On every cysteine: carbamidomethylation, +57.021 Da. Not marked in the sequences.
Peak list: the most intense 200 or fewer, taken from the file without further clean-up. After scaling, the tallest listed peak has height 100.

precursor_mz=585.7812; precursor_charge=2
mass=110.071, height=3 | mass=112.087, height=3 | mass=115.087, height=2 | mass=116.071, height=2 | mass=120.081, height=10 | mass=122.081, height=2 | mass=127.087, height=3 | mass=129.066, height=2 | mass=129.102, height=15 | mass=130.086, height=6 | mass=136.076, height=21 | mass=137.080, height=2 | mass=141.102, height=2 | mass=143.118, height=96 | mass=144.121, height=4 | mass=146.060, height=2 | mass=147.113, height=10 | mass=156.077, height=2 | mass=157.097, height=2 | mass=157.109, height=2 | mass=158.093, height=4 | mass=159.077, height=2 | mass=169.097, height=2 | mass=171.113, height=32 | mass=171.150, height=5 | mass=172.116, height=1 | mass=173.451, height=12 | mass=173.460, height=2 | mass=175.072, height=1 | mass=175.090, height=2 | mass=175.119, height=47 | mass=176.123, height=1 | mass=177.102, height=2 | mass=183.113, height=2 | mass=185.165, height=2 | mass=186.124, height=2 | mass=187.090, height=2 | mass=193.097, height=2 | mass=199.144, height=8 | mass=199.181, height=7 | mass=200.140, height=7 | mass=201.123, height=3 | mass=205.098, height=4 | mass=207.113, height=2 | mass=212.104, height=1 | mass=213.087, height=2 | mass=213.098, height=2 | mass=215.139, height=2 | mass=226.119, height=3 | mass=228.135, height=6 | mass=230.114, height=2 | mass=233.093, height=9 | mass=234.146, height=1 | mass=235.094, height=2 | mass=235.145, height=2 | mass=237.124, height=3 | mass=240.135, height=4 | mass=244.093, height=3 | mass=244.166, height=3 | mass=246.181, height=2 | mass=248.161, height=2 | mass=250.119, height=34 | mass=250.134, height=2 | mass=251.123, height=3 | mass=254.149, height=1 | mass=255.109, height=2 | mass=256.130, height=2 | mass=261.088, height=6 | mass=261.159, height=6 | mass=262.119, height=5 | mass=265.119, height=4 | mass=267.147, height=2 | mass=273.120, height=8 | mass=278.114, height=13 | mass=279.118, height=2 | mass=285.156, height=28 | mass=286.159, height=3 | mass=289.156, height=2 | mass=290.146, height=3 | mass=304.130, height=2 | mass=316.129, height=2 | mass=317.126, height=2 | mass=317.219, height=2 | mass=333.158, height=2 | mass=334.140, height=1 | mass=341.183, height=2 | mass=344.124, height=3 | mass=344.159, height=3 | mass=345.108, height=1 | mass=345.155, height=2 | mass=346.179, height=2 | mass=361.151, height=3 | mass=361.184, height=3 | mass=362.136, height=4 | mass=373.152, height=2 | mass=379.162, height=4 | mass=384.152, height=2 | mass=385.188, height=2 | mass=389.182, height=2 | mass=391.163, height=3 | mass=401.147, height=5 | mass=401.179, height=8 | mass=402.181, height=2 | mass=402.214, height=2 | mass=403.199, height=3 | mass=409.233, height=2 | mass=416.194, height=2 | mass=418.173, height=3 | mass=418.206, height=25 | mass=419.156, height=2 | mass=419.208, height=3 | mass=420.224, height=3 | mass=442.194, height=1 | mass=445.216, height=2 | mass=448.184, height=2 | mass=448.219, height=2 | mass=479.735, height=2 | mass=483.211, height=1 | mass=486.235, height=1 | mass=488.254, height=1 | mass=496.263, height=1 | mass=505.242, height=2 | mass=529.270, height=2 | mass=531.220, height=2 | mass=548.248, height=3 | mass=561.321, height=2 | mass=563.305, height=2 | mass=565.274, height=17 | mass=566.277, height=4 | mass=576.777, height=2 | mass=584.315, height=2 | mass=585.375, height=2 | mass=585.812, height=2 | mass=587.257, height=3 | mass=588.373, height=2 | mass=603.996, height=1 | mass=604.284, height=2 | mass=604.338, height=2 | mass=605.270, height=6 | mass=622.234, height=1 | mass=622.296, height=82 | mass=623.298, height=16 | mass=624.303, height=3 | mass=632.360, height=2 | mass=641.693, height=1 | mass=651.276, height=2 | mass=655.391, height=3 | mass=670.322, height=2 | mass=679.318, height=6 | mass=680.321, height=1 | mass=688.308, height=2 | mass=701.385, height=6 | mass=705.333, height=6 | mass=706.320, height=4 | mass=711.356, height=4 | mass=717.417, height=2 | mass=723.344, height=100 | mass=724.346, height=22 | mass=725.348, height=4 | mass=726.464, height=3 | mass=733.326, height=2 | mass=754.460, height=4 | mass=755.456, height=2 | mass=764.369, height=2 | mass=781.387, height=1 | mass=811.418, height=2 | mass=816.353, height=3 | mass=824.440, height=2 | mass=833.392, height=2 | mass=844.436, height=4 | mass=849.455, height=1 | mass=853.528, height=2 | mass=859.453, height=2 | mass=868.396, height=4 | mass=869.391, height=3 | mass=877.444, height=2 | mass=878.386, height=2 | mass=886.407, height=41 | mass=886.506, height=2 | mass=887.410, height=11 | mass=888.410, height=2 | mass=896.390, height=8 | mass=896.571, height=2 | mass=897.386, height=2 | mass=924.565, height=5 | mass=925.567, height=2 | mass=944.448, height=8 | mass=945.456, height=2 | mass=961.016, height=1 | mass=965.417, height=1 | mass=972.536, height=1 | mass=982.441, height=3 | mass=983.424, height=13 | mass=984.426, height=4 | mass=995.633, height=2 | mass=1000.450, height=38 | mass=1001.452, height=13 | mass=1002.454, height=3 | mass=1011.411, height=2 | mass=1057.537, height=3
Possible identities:
1. GINYTGFGADR: 99%
Modifications: none
Theoretical neutral mass: 1169.5465 Da
Backbone bonds with an ion: 9 of 10
Species: Fusobacterium nucleatum
Measured neutral mass: 1169.548 Da
Order not shown by the fragments: G1-I2
Identified fragments: 175.119 -> y1, 290.146 -> y2, 361.184 -> y3, 418.206 -> y4, 565.274 -> y5, 622.296 -> y6, 723.344 -> y7, 886.407 -> y8, 1000.450 -> y9, 171.113 -> b2, 285.156 -> b3, 448.219 -> b4, 157.109 -> y1-H2O, 158.093 -> y1-NH3, 273.120 -> y2-NH3, 344.159 -> y3-NH3, 401.179 -> y4-NH3, 548.248 -> y5-NH3, 604.284 -> y6-H2O, 605.270 -> y6-NH3, 705.333 -> y7-H2O, 706.320 -> y7-NH3, 868.396 -> y8-H2O, 982.441 -> y9-H2O, 983.424 -> y9-NH3, 267.147 -> b3-H2O, 143.118 -> a2, 420.224 -> a4, 576.777 -> prec-H2O^2+, 129.066 -> internal GA, 159.077 -> internal TG, 177.102 -> internal GF-CO, 200.140 -> internal IN-CO, 205.098 -> internal GF, 228.135 -> internal IN, 237.124 -> internal YT-CO, 244.093 -> internal GAD, 250.119 -> internal NY-CO, 262.119 -> internal GFG, 265.119 -> internal YT, 278.114 -> internal NY, 333.158 -> internal GFGA, 361.151 -> internal NYT-H2O, 379.162 -> internal NYT, 391.163 -> internal FGAD, 112.087 -> R-NH3 immonium, 120.081 -> F immonium, 136.076 -> Y immonium, 137.080 -> Y immonium iso1, 144.121 -> a2 iso1, 172.116 -> b2 iso1, 176.123 -> y1 iso1, 251.123 -> internal NY-CO iso1, 279.118 -> internal NY iso1, 286.159 -> b3 iso1, 402.181 -> y4-NH3 iso1, 419.208 -> y4 iso1, 566.277 -> y5 iso1, 623.298 -> y6 iso1, 624.303 -> y6 iso2, 724.346 -> y7 iso1, 725.348 -> y7 iso2, 887.410 -> y8 iso1, 888.410 -> y8 iso2, 984.426 -> y9-NH3 iso1, 1001.452 -> y9 iso1, 1002.454 -> y9 iso2

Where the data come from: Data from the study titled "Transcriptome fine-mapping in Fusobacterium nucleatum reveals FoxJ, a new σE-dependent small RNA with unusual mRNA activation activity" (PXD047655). The sample under study is from Fusobacterium nucleatum subsp. nucleatum ATCC 23726. Experimental condition: strain: ATCC 23726; material: cells; genome: NZ_CP028109.1. Proteins were proteolysed with trypsin. Fragmentation by HCD; spectra measured on Orbitrap Fusion.